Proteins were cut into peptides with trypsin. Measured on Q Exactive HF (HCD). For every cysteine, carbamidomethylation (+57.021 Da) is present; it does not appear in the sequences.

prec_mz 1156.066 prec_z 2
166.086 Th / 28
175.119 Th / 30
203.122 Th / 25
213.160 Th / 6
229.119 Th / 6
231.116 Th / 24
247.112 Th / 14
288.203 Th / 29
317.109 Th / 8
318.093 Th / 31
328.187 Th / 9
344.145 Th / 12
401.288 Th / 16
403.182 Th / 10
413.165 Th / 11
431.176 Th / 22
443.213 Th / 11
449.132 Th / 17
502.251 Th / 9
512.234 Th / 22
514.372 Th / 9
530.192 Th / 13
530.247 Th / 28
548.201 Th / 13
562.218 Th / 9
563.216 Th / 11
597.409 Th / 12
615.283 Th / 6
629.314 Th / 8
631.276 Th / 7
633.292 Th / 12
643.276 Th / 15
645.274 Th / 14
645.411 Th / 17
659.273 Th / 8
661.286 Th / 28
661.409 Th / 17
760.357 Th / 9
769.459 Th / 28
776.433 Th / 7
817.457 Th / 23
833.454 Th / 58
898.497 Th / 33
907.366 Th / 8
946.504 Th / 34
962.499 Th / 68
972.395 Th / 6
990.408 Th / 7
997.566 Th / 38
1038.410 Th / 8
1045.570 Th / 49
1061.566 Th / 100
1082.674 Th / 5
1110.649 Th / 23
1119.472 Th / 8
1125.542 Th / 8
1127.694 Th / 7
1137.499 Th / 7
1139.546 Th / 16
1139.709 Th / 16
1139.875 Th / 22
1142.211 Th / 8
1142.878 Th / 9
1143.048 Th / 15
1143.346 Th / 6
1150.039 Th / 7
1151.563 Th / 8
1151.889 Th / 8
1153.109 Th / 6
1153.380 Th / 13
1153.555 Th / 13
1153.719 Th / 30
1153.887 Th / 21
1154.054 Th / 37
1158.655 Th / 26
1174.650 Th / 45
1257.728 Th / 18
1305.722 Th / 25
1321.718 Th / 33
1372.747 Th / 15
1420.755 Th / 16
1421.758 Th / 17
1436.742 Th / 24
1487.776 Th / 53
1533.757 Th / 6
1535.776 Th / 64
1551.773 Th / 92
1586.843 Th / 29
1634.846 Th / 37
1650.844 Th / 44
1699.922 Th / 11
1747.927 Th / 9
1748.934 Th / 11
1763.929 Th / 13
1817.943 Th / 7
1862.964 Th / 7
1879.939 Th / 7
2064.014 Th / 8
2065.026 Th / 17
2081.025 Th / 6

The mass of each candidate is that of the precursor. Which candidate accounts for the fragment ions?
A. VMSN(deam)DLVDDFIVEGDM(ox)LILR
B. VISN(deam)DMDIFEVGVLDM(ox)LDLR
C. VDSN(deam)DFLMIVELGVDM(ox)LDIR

The peptide is VMSN(deam)DLVDDFIVEGDM(ox)LILR (A).

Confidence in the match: strong
Peaks accounted for:
y1	175.119
a2	203.122
b2	231.116
y2	288.203
internal SN(deam)D	318.093
internal DLV	328.187
internal N(deam)DL	344.145
y3	401.288
internal SN(deam)DL	431.176
internal N(deam)DLV	443.213
internal MSN(deam)D	449.132
y4	514.372
b5-18	530.192
b5	548.201
y5-64	597.409
a6	633.292
b6-18	643.276
b6	661.286
y5	661.409
b7	760.357
y7-64	769.459
y6	776.433
y7	833.454
y8-64	898.497
y8	962.499
b9-18	972.395
b9	990.408
y9-64	997.566
y9	1061.566
y10-64	1110.649
b10-18	1119.472
y10	1174.650
y11-64	1257.728
y11	1321.718
y12-64	1372.747
y12	1436.742
y13-64	1487.776
y13-18	1533.757
y13	1551.773
y14-64	1586.843
y14	1650.844
y15-64	1699.922
y15	1763.929
y18	2081.025